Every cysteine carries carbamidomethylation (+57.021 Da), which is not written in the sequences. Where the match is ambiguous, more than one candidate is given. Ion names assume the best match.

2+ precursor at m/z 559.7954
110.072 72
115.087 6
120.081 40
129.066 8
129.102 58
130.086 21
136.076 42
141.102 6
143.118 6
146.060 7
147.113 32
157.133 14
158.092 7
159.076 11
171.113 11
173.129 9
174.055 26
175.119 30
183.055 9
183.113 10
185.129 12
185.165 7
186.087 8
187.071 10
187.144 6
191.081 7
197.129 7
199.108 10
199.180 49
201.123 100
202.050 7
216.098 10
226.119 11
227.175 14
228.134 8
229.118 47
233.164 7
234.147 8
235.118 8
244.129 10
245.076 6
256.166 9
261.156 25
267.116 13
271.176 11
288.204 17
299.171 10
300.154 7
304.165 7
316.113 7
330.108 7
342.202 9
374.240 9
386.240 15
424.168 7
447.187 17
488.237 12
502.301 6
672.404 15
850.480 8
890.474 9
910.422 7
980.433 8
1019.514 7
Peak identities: y1 147.113 | y2 261.156 | y3 374.240 | y5 502.301 | y7 672.404 | y8 890.474 | y9 1019.514 | b2 229.118 | b3 447.187 | y1-18 129.102 | y1-17 130.086 | y2-17 244.129 | a2 201.123 | GGA internal 186.087 | LGG internal 228.134 | ALN internal 299.171
Suggested sequence: VEW[Dioxidation]LGGALNK (confidence 90%)
Error: -0.5 ppm
Matched intensity: 37%
Bond coverage: 7 of 9
From protein: ubiquitinyl hydrolase 1 (LOC118269198, A0A2H1W3T0)
Organism: Spodoptera frugiperda

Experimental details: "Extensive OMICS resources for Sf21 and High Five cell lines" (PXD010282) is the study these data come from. Organisms in this study: Spodoptera frugiperda and Trichoplusia ni. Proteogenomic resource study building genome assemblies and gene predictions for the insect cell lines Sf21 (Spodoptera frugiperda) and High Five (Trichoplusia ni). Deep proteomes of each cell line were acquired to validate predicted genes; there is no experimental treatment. The sample: strain: Sf21; material: cells; extract: tryptic peptides, high pH reversed-phase prefractionated; method: MaxQuant Andromeda peak list, HCD FTMS. Digestion was done with trypsin. Peaks come from MaxQuant's processed lists, in which most multiply charged fragments are given as 1+.